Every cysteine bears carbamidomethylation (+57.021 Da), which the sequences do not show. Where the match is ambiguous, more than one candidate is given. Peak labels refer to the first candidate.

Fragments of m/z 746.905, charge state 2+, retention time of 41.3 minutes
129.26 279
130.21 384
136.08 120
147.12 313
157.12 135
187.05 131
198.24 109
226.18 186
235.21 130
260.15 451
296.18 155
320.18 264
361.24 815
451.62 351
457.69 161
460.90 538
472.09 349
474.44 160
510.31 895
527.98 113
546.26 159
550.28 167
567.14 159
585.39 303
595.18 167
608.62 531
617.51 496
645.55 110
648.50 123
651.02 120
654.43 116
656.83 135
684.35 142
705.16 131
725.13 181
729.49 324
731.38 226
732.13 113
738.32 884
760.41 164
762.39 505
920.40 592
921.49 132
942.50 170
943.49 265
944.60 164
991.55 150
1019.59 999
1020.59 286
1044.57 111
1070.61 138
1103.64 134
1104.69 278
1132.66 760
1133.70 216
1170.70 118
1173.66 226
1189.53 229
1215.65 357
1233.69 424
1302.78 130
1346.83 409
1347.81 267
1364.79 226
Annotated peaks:
129.26 y1-H2O
147.12 y1
260.15 y2
320.18 b2
361.24 y3
460.90 b8++
474.44 y4
510.31 b9++
550.28 b4
617.51 b11++
731.38 y7
738.32 precursor-H2O++
762.39 b6
920.40 b8
921.49 b8 isotope
943.49 y9
944.60 y9 isotope
991.55 a9
1019.59 b9
1020.59 b9 isotope
1044.57 y10
1132.66 b10
1133.70 b10 isotope
1173.66 y11
1215.65 b11-H2O
1233.69 b11
1346.83 b12
1347.81 b12 isotope
Leading candidate: YRETPDSAVITLK - almost certain, 99%
Modified residues: none
Explained intensity: 63%
Neutral mass: 1491.795 Da

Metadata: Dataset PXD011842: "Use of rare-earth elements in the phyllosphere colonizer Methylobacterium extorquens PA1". The sample material stems from Methylorubrum extorquens PA1. The sample: strain: PA1; material: bacterial cells. The peptides result from digestion with trypsin. Fragment spectra were generated by HCD and measured on Orbitrap Fusion. The fragment scans are low resolution (about ±0.5 m/z).